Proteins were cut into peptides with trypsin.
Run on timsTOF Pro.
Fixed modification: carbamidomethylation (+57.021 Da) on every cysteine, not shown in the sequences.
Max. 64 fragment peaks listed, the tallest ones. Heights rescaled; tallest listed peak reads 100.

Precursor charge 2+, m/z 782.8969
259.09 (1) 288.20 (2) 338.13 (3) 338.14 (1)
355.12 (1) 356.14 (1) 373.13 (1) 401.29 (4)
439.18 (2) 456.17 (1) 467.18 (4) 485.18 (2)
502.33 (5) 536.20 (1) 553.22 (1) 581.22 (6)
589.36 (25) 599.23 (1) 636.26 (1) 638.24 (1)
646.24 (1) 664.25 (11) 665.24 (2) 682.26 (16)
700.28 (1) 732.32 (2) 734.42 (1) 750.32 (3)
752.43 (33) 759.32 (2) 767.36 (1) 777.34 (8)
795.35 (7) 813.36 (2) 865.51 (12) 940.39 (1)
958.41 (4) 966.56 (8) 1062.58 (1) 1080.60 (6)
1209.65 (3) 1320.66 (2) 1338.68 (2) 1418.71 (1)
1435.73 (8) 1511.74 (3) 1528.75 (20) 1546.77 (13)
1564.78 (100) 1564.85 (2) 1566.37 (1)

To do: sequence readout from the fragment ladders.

With a charge of 2+, the precursor at m/z 782.8969 amounts to 1563.779 Da as a neutral molecule.

y series | from C-terminus | start H2O + H+ (19.018):
y2 288.20: +269.18 = possibly L/I + R
y3 401.29: +113.09 = L/I
y4 502.33: +101.04 = T
y5 589.36: +87.03 = S
y6 752.43: +163.07 = Y
y7 865.51: +113.08 = L/I
y8 966.56: +101.05 = T
y9 1080.60: +114.04 = N
y10 1209.65: +129.05 = E
y11 1338.68: +129.03 = E
y12 1435.73: +97.05 = P
Beyond the last y ion, up to the whole peptide (MH+): 129.06 = E

b ions in order from the N-terminus, measured from a proton (1.007):
b? 356.14: +355.13 = a gap that this step does not resolve
b? 485.18: +129.04 = E
b? 599.23: +114.05 = N
b? 700.28: +101.05 = T
b? 813.36: +113.08 = L/I

The steps fix EPEENTLYSTL[269.18 Da], where a mass stands for residues that they leave open. Any L could be I.

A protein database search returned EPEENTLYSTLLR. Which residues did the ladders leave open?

The gap of 269.18 is LR, calculated 269.185.
Peptide mass: 1563.778 Da (calculated).

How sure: 99%
Marked peaks:
- 288.20: y(2)
- 401.29: y(3)
- 502.33: y(4)
- 589.36: y(5)
- 752.43: y(6)
- 865.51: y(7)
- 966.56: y(8)
- 1080.60: y(9)
- 1209.65: y(10)
- 1338.68: y(11)
- 1435.73: y(12)
- 356.14: b(3)
- 485.18: b(4)
- 599.23: b(5)
- 700.28: b(6)
- 813.36: b(7)
- 734.42: y(6)-H2O
- 1320.66: y(11)-H2O
- 1418.71: y(12)-NH3
- 338.13: b(3)-H2O
- 467.18: b(4)-H2O
- 581.22: b(5)-H2O
- 682.26: b(6)-H2O
- 795.35: b(7)-H2O
- 958.41: b(8)-H2O
- 1564.78: precursor
- 355.12: int. EEN-H2O
- 373.13: int. EEN